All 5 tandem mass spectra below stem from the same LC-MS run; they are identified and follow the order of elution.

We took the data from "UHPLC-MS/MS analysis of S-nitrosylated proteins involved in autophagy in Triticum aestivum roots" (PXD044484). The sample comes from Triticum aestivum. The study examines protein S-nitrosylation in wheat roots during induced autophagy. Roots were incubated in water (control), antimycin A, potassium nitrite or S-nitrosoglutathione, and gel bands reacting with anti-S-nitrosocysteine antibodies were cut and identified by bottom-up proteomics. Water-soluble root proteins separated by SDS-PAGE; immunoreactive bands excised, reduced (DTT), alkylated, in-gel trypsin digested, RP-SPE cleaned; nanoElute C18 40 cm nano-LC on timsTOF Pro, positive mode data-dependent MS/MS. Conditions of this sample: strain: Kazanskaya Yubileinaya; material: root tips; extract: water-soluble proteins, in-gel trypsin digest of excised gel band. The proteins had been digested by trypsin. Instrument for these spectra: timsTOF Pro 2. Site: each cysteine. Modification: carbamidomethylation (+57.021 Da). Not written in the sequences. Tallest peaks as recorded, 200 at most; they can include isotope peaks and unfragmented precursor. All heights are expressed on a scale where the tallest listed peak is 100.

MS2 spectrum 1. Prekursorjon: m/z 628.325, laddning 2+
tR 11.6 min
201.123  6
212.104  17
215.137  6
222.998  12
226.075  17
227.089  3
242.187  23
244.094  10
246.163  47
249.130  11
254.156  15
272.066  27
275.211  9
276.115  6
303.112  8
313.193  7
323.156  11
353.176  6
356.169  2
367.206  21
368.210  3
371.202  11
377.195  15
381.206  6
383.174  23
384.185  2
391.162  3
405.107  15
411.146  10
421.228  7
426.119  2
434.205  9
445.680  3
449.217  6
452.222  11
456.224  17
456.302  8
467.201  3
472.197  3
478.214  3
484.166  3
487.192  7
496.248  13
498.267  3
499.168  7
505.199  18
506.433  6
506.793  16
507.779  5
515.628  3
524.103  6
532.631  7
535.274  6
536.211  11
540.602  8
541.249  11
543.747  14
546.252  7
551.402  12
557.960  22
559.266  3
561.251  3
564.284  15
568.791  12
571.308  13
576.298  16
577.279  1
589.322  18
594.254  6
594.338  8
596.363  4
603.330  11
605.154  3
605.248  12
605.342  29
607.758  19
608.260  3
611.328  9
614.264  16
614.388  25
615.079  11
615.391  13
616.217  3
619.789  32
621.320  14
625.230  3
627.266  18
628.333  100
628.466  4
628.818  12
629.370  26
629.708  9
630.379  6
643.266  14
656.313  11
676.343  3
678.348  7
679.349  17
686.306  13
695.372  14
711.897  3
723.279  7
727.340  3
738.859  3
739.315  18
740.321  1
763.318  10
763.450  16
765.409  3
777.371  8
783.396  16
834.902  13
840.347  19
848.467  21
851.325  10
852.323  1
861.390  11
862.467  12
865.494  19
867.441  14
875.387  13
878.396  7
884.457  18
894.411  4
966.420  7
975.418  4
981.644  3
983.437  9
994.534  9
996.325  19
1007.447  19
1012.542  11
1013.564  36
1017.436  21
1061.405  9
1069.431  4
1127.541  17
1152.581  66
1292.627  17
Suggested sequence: NEFNHPELKK
Reliability: very likely
Intensity explained: 13% | Bonds covered: 7 of 9 | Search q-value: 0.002
Fragment annotation:
y2 275.21
y5 614.39
y7 865.49
y8 1012.54
y8^2 506.79
y9^2 571.31
b2 244.09
b3 391.16
b4 505.20
b6 739.32
y7-NH3 848.47
y8-H2O 994.53
y8-NH3^2 498.27
b4-H2O 487.19
b5-NH3 625.23
b7-NH3 851.33
y5 M+1 615.39
b6 M+1 740.32
b7-NH3 M+1 852.32

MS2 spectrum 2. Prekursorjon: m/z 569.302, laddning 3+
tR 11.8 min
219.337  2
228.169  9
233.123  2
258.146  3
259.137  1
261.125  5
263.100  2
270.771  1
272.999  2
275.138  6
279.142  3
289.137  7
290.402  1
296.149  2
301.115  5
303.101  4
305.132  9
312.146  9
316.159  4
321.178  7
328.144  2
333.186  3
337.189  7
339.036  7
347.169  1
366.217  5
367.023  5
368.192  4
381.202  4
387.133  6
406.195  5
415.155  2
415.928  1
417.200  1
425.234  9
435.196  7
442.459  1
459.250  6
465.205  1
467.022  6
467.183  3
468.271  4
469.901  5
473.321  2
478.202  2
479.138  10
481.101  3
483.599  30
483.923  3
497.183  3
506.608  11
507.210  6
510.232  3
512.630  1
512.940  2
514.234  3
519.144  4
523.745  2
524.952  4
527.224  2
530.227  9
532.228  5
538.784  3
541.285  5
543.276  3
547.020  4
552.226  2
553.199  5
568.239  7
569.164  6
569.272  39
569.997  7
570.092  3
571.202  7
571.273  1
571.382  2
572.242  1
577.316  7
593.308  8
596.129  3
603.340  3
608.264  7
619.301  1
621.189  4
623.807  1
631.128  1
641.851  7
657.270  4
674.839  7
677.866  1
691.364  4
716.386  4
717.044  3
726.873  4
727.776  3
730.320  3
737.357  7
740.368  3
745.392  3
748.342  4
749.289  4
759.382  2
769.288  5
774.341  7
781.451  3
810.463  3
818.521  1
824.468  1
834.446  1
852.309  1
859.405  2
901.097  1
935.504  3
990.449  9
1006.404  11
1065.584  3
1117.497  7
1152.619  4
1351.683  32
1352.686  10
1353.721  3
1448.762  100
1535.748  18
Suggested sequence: VASPAQAQEVHDGLRK
Reliability: very likely
Intensity explained: 19% | Bonds covered: 5 of 15 | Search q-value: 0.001
Fragment annotation:
y4 473.32
y7 824.47
y9^2 541.29
y10 1152.62
y13 1448.76
b3 258.15
y8-H2O 935.50
y13-NH3^2 716.39
y14-H2O^2 759.38
b4-H2O 337.19
int PAQA 368.19

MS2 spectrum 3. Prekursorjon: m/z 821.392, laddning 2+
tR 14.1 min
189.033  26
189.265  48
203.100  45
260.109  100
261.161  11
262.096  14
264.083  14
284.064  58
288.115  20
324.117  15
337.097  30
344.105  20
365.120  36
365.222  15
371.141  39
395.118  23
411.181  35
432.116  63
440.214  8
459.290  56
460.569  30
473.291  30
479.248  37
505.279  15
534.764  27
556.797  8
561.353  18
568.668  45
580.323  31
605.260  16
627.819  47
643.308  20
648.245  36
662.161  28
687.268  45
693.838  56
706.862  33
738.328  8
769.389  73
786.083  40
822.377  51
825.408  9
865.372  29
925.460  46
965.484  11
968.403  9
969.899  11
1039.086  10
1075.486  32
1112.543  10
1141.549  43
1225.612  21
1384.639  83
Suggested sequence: TEGELFETEKETTK
Reliability: very likely
Intensity explained: 6% | Bonds covered: 4 of 13 | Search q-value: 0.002
Fragment annotation:
y8 965.48
y9 1112.54
y10 1225.61
b3 288.12
a2 203.10

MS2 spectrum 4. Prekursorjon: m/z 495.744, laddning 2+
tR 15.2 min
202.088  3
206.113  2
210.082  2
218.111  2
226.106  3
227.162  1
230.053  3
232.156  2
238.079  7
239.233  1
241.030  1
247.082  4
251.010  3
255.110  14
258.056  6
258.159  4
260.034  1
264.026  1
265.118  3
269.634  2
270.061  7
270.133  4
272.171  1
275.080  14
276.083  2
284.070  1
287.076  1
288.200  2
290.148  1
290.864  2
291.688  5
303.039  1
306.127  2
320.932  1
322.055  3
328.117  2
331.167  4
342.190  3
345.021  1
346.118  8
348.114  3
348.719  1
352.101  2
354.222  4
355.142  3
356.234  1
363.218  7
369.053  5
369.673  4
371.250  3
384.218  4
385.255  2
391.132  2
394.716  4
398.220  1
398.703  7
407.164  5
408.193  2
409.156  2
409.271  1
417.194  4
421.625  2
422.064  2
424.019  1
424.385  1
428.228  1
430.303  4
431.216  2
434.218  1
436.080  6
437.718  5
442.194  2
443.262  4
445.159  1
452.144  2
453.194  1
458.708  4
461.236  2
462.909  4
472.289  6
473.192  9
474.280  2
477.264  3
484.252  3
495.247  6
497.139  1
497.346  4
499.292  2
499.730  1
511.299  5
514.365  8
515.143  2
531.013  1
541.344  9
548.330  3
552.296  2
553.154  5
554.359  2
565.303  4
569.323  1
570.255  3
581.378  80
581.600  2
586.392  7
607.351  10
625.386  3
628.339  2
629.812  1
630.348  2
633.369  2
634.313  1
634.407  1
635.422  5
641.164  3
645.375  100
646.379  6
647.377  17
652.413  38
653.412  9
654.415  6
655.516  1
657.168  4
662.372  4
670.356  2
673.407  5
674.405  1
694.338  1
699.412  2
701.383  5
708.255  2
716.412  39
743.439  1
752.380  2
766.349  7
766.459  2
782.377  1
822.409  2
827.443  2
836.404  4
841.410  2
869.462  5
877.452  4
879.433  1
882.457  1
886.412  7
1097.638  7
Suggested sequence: NCAPLM[+15.9949]LR
Reliability: very likely
Intensity explained: 43% | Bonds covered: 3 of 7 | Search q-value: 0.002
Fragment annotation:
y2 288.20
y5 645.38
y6 716.41
b2 275.08
b3 346.12
y5-CH4SO 581.38
y6-CH4SO 652.41
b2-NH3 258.06
b7-CH4SO 752.38
a2 247.08
b2 M+1 276.08
y5 M+1 646.38
y6-CH4SO M+1 653.41
y6-CH4SO M+2 654.42

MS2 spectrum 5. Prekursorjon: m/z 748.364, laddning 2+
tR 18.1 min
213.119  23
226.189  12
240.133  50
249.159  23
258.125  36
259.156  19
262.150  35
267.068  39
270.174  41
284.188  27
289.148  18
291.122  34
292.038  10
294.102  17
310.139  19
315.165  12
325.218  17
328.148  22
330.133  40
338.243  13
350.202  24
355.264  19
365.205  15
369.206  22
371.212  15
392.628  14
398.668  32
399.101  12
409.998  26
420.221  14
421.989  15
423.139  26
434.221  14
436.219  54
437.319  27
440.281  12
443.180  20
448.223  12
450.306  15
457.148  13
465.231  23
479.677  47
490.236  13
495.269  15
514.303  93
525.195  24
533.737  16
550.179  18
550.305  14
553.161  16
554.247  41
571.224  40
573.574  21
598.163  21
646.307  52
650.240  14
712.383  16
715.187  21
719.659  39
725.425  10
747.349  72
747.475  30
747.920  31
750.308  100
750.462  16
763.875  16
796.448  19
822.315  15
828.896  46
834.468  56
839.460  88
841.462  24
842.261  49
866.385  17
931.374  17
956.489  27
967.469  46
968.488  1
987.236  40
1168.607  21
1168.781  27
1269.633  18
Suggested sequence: [+42.0106]-ADVDVDPEVAAAGPK
Reliability: very likely
Intensity explained: 12% | Bonds covered: 4 of 14 | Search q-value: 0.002
Fragment annotation:
y6 514.30
y9 839.46
y12 1168.61
b3 328.15
b4 443.18
b3-H2O 310.14